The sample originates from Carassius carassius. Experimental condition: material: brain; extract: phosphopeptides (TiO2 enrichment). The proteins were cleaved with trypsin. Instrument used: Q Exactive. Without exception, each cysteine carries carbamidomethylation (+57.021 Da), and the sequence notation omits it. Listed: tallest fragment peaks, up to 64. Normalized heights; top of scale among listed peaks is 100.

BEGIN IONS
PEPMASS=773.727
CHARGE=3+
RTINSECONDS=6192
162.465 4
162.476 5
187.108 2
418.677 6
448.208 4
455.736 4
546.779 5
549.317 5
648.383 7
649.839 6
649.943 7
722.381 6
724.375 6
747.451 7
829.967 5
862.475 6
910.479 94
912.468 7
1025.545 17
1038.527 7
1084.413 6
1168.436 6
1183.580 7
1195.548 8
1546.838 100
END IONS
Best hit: GAHGIIVVYDVTDQESFNNIK 0.90
PTMs: none | Chemical formula: C103H159N27O34 | Theoretical neutral mass: 2318.1543 Da | Share of listed intensity explained: 15% | Cleavages seen: 6 of 20 | Observed mass: 2318.159 Da
Matched peaks: 722.381: y6; 1195.548: y10; 549.317: b6; 648.383: b7; 747.451: b8; 1025.545: b10